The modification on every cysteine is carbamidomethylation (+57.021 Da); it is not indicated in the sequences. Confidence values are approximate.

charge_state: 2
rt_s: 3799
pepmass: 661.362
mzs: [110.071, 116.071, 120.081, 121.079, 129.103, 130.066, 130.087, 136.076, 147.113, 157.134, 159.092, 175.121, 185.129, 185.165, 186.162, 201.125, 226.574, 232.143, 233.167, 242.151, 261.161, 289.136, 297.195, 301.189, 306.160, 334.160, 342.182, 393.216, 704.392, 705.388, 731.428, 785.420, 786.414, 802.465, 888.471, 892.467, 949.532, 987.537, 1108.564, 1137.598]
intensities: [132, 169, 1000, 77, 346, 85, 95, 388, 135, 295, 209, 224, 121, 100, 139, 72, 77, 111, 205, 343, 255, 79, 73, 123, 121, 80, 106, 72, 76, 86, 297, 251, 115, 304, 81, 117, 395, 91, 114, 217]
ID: ALGMFAGGVVLMR, probability 99%
Modifications: none
Calculated monoisotopic mass: 1320.7046 Da
Matched intensity: 46%
Bond coverage: 7 of 12
Precursor neutral mass: 1320.709 Da
Order taken from the database: A1-L2, G7-L11
Fragment assignments: 120.081 -> Imm-F, 949.532 -> y9, 242.151 -> b3, 802.465 -> y8, 731.428 -> y7, 157.134 -> a2, 175.121 -> y1, 1137.598 -> y11, 306.160 -> y2, 185.129 -> b2, 289.136 -> y2-NH3

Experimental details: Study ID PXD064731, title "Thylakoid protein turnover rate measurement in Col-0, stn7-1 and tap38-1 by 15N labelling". Sample origin: Arabidopsis thaliana. Recorded for this sample: strain: Col-0; genotype: wild type; treatment: 15N metabolic labelling. Digest: trypsin. Acquisition: HCD on Orbitrap Exploris 240.